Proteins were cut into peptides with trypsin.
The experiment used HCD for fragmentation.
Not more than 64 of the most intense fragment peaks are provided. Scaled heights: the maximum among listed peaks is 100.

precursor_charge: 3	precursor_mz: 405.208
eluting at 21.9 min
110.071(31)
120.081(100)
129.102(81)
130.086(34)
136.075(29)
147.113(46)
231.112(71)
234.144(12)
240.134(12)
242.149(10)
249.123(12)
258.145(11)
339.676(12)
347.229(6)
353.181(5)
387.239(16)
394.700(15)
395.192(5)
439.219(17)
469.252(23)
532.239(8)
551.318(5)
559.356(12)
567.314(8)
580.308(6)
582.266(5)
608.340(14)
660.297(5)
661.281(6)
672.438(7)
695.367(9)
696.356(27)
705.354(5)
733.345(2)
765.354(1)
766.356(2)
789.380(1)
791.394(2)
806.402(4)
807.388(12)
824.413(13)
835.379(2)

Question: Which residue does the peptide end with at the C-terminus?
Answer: The residue is lysine (K).

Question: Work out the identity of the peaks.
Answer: 147.113 (y1 +K), 439.219 (y3 +YE), 567.314 (y4 +K), 696.356 (y5 +E), 824.413 (y6 +Q), 469.252 (y7^2 +L), 129.102 (y1-H2O), 130.086 (y1-NH3), 258.145 (y2-H2O), 339.676 (y5-H2O^2), 806.402 (y6-H2O), 807.388 (y6-NH3), 249.123 (a2), 242.149 (int(LQ)), 120.081 (F immonium), 136.075 (Y immonium)

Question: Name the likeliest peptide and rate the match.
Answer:
1. EFLQEKYEK [99%]